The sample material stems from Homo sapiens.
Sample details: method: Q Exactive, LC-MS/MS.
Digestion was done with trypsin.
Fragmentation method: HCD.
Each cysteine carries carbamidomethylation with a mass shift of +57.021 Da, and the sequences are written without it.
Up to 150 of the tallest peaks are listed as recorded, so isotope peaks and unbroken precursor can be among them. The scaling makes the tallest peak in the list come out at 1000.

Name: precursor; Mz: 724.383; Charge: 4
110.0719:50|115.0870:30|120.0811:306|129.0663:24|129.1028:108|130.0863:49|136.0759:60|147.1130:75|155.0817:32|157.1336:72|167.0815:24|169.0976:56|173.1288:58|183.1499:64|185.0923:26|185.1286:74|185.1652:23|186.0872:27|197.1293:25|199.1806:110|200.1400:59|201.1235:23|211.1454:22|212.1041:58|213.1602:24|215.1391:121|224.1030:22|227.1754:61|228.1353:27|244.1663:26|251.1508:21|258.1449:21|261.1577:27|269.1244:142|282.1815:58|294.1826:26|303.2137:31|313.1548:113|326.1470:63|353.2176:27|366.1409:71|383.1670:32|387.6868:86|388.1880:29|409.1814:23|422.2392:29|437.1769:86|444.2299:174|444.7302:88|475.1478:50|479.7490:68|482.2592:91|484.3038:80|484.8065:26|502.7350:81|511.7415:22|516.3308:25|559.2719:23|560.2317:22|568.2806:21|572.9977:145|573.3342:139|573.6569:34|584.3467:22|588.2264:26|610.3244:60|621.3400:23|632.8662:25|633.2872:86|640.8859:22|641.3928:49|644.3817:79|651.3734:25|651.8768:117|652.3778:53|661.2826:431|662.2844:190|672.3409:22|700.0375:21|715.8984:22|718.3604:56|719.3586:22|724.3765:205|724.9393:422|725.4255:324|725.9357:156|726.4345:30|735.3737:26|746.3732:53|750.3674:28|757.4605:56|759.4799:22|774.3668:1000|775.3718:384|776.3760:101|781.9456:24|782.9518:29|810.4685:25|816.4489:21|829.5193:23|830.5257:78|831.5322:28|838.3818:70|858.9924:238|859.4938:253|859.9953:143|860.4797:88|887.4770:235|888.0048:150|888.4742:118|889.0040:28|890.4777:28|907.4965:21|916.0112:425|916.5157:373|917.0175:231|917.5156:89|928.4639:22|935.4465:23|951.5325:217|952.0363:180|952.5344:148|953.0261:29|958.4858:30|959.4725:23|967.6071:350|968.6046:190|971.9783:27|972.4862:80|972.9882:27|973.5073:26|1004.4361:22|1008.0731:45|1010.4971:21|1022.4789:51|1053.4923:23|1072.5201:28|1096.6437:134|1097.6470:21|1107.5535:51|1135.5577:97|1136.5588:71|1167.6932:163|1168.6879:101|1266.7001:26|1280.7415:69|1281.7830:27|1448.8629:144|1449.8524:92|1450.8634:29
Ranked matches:
1. (ac)-M(ox)EYDGILIAGGPGNPALAEPLIQNVRK (confident)
Calculated monoisotopic mass: 2893.5008 Da
Share of listed intensity explained: 37%
Backbone bonds with an ion: 16 of 26
Source protein: Carbamoyl-phosphate synthase [ammonia], mitochondrial (CPS1, P31327)
Position in protein: 254-280
Organism: Homo sapiens
Identified fragments: {"129.1028": "y1-H2O", "130.0863": "y1-NH3", "136.0759": "imm. Y", "147.1130": "y1", "186.0872": "internal-AGG", "212.1041": "internal-GGP", "269.1244": "internal-PGN", "282.1815": "internal-PAL", "303.2137": "y2", "326.1470": "internal-GPGN", "353.2176": "internal-PALA", "482.2592": "internal-PALAE", "484.3038": "y8^2+", "484.8065": "y8^2+ isotope", "516.3308": "y4", "572.9977": "y16^3+", "573.3342": "y16^3+ isotope", "584.3467": "y10^2+", "640.8859": "y11^2+", "644.3817": "y5", "757.4605": "y6", "781.9456": "y14^2+", "810.4685": "y15^2+", "858.9924": "y16^2+", "859.4938": "y16^2+ isotope", "859.9953": "y16^2+ 2nd isotope", "907.4965": "y18-NH3^2+", "916.0112": "y18^2+", "916.5157": "y18^2+ isotope", "917.0175": "y18^2+ 2nd isotope", "917.5156": "y18^2+ 3rd isotope", "951.5325": "y19^2+", "952.0363": "y19^2+ isotope", "952.5344": "y19^2+ 2nd isotope", "967.6071": "y8", "968.6046": "y8 isotope", "1008.0731": "y20^2+", "1096.6437": "y9", "1097.6470": "y9 isotope", "1167.6932": "y10", "1168.6879": "y10 isotope", "1448.8629": "y13"}